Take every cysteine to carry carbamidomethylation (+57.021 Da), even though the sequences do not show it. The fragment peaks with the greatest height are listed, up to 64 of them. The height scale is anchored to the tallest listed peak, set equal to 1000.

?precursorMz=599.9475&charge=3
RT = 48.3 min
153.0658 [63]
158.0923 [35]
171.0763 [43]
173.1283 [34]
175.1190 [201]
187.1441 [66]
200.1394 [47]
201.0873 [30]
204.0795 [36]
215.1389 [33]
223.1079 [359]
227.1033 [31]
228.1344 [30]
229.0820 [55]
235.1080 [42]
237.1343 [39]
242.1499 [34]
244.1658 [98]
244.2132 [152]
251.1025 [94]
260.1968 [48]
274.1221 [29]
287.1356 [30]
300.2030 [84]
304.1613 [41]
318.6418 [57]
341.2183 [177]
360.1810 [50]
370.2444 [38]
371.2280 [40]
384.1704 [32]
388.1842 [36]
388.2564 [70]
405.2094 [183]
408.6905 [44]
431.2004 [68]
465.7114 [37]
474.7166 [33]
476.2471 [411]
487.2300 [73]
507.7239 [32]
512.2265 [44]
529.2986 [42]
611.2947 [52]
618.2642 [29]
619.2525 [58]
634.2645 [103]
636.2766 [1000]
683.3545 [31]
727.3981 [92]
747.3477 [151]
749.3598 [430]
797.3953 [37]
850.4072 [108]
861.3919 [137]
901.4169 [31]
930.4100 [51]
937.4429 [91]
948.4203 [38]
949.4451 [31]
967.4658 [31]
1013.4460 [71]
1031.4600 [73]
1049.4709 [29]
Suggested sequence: SYVHM(ox)LNSTLCATER
P(correct): 0.99
Other contenders: none
Molecular formula: C74H120N22O26S2; Mass error: +1.2 ppm; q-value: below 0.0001; Residues the ladder does not order: S1-Y2, V3-H4
Identified fragments:
158.0923: y1-NH3
175.1190: y1
187.1441: int TL-CO
200.1394: int LN-CO
215.1389: int TL
223.1079: a2
228.1344: int LN
237.1343: int VH
251.1025: b2
274.1221: int LC
287.1356: y2-NH3
304.1613: y2
318.6418: y5 2+
384.1704: int VHM(ox)
388.1842: y3-NH3
405.2094: y3
431.2004: b7 2+
465.7114: b8-H2O 2+
474.7166: b8 2+
476.2471: y4
487.2300: b4
512.2265: int HM(ox)LN
618.2642: y5-H2O
619.2525: y5-NH3
634.2645: b5
636.2766: y5
683.3545: b6-CH4SO
747.3477: b6
749.3598: y6
797.3953: b7-CH4SO
850.4072: y7
861.3919: b7
930.4100: b8-H2O
937.4429: y8
948.4203: b8
1031.4600: b9-H2O
1049.4709: b9

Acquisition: The biological source of the sample is Entamoeba histolytica HM-1:IMSS. Sample details: strain: HM-1:IMSS; material: trophozoites; genotype: HA-EhRacM overexpression; treatment: DSP crosslinking; medium: BIS medium; extract: anti-HA co-immunoprecipitation eluate. The proteins underwent trypsin digestion. Spectrometer: Orbitrap Fusion Lumos.